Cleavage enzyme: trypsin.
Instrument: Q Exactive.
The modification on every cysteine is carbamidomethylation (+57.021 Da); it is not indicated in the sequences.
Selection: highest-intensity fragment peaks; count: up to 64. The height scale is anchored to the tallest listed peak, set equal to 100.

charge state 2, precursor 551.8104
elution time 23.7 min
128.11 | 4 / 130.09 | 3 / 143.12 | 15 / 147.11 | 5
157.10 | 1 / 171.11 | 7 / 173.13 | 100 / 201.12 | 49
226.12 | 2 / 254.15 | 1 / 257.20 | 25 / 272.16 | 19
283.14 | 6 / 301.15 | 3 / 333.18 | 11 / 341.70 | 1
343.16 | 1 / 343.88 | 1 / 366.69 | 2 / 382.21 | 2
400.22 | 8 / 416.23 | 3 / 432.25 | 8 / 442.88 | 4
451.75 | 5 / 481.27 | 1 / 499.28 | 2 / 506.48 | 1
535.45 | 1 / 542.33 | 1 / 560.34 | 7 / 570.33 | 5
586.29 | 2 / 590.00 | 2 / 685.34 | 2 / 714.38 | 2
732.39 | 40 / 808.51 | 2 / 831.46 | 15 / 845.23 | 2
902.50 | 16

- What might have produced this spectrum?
  SLAVGDKVGEK
Confidence: 0.99

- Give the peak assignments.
  - y1+, 147.11
- y3+, 333.18
- y4+, 432.25
- y5+, 560.34
- y7+, 732.39
- y7++, 366.69
- y8+, 831.46
- y8++, 416.23
- y9+, 902.50
- y9++, 451.75
- b2+, 201.12
- b3+, 272.16
- y1-NH3+, 130.09
- y5-H2O+, 542.33
- y7-H2O+, 714.38
- y10-H2O++, 499.28
- b3-H2O+, 254.15
- a2+, 173.13
- AV-CO internal, 143.12
- VG internal, 157.10
- AV internal, 171.11
- GDK internal, 301.15
- AVGD internal, 343.16
- VGDK internal, 400.22